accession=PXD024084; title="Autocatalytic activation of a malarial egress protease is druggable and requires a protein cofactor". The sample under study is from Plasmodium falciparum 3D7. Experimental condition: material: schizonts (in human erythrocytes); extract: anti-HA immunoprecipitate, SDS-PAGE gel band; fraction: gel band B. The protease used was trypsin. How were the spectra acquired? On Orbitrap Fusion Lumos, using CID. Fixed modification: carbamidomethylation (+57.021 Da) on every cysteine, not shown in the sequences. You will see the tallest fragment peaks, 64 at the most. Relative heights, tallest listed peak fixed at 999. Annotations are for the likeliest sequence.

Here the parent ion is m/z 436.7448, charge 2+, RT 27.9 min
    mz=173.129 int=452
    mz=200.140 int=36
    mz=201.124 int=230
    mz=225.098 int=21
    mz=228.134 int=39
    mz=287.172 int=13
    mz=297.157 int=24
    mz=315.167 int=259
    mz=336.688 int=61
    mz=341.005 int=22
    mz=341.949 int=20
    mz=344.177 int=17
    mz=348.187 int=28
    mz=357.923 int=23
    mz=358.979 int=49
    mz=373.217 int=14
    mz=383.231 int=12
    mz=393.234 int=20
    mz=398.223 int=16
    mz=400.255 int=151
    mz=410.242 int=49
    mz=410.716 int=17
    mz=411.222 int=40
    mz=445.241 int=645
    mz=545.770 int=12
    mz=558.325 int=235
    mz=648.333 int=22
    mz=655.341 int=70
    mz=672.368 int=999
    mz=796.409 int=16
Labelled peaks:
348.19 y3 +SNK
445.24 y4 +P
558.33 y5 +L
672.37 y6 +N
336.69 y6(2+)
393.23 y7(2+) +L
201.12 b2 +SL
315.17 b3 +N
655.34 y6-NH3
297.16 b3-H2O
410.24 b4-H2O
411.22 b4-NH3
173.13 a2
287.17 a3
200.14 int. LN-CO
228.13 int. LN
ID: SLNLPSNK, very high, 99%
Share of listed intensity explained: 89%; Bonds covered: 5 of 7; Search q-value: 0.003; Taxon: Plasmodium falciparum; Stretches of unproven order: S6-K8